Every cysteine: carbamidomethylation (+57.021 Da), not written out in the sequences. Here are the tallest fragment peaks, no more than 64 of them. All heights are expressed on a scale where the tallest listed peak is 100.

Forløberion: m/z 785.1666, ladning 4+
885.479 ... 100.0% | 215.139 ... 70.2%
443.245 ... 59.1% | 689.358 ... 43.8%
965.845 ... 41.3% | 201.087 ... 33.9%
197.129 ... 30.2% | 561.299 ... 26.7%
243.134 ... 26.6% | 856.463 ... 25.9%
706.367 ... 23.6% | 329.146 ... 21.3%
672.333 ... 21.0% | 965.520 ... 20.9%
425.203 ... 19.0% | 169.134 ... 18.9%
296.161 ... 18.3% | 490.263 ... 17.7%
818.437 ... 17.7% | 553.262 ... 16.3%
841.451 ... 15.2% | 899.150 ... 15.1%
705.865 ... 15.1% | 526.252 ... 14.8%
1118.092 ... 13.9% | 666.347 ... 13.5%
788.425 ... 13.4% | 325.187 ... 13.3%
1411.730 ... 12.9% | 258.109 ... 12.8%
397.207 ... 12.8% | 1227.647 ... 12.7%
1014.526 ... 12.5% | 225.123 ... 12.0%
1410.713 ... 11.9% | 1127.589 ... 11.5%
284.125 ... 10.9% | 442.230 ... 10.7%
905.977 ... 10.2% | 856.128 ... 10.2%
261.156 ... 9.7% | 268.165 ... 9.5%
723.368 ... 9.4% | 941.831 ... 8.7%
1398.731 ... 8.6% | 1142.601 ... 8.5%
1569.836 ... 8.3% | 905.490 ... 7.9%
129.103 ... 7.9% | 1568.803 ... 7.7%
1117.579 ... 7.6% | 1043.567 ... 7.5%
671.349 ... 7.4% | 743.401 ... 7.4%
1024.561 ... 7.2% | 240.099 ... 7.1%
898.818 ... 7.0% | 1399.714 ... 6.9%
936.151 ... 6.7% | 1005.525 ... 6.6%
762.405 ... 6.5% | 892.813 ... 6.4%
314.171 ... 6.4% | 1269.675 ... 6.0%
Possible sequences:
1) ELAEQLGLSTGEKEKLPGELEPVQATQNK as its M+1 isotope	90%
Formula: C135H226N36O49
Taxon: Homo sapiens
Order not shown by the fragments: E1-L2, G7-K15, P17-E19, T26-Q27, N28-K29
Assignments:
129.103  y1-H2O
169.134  int(PV-CO)
197.129  int(PV)
201.087  int(AE)
215.139  a2
225.123  b2-H2O
240.099  int(EQ-H2O)
243.134  b2
258.109  int(EQ)
261.156  y2
268.165  int(LPG)
284.125  int(PGE)
296.161  b3-H2O
314.171  b3
325.187  int(PVQ)
329.146  int(AEQ)
397.207  int(LPGE)
425.203  b4-H2O
442.230  int(LAEQ)
443.245  y8(2+)
490.263  y4
526.252  int(PGELE)
553.262  b5-H2O
561.299  y5
666.347  b6-H2O
671.349  y6-H2O
672.333  y6-NH3
689.358  y6
705.865  y13(2+)
706.367  y13(2+) 13C
723.368  b7-H2O
762.405  y14(2+)
788.425  y7
818.437  y23(3+)
856.128  y24(3+)
856.463  y24(3+) 13C
885.479  y8
898.818  y25(3+)
899.150  y25(3+) 13C
941.831  y26(3+)
965.520  y27(3+)
1005.525  b19(2+)
1014.526  y9
1117.579  b21-H2O(2+)
1410.713  y13

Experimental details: Taxon: Homo sapiens. Protein digestion was performed with trypsin. These are HCD spectra.